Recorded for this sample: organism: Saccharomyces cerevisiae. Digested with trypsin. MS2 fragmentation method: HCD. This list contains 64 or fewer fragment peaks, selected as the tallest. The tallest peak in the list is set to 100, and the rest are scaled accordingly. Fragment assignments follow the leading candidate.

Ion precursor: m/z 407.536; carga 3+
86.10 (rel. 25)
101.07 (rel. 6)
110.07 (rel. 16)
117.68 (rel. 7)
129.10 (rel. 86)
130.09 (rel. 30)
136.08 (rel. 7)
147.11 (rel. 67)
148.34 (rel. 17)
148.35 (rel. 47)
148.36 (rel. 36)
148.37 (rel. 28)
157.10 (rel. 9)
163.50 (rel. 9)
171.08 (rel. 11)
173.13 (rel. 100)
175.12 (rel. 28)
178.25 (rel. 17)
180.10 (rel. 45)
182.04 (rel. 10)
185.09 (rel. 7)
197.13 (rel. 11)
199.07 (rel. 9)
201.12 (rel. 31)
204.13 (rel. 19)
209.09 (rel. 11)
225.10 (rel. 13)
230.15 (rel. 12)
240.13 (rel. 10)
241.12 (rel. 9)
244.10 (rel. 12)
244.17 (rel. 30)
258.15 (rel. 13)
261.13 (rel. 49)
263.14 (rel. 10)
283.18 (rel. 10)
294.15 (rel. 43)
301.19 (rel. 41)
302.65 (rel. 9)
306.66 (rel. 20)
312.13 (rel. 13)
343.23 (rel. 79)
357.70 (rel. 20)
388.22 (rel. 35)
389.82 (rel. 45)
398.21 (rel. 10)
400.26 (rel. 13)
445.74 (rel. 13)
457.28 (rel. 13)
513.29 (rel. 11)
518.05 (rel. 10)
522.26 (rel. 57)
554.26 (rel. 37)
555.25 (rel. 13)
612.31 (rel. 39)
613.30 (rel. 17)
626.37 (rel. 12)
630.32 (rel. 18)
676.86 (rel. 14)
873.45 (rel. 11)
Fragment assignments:
ion	m/z
y1 +K	147.11
y2 +P	244.17
y3 +R	400.26
y4++ +D	258.15
y5 +D	630.32
y7 +DK	873.45
y9++ +SM[Oxidation]	554.26
b2 +LS	201.12
y1-H2O	129.10
y1-NH3	130.09
y5-H2O	612.31
y5-H2O++	306.66
y9-CH4SO++	522.26
a2	173.13
Imm-L/I	86.10
Proposed peptide: LSM[Oxidation]DKDDRPK
How sure: very strong, 99%
Lower-ranked matches: nothing close
Monoisotopic mass: 1219.5867 Da
Matched intensity: 40%
Bond coverage: 8 of 9
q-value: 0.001
Residues the ladder does not order: D4-K5